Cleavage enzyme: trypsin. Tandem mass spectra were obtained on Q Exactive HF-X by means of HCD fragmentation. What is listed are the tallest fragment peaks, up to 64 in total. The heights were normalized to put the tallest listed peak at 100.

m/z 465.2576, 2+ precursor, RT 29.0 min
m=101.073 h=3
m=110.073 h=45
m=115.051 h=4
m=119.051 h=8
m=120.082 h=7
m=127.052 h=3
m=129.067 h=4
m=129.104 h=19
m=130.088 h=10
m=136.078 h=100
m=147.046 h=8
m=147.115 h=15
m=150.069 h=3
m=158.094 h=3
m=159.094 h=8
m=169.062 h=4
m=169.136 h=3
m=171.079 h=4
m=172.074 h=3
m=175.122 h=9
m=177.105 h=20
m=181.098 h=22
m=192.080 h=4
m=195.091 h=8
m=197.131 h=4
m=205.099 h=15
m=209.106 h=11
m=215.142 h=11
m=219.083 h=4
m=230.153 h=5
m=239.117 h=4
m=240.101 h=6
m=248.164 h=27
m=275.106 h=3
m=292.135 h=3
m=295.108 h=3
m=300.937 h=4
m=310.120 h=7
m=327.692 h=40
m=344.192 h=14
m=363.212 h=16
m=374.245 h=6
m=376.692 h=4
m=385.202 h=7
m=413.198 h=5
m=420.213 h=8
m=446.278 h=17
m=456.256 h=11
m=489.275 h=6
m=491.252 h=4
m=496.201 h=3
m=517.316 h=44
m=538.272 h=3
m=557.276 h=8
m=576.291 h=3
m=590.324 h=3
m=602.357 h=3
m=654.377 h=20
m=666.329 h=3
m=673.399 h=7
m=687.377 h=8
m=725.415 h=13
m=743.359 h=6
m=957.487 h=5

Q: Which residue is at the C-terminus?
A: The residue is arginine (R).

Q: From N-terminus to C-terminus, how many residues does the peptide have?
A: 9 residues long.

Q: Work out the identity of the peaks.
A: H immonium 110.073 | F immonium 120.082 | y_1-NH3 158.094 | y_1 175.122 | a_2 177.105 | b_2 205.099 | y_6^2+ 327.692 | y_7^2+ 363.212 | a_4 385.202 | b_4 413.198 | y_4 446.278 | parent-H2O^2+ 456.256 | y_5 517.316 | y_6 654.377 | y_7 725.415

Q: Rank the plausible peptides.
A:
- GFAHASALR - 0.99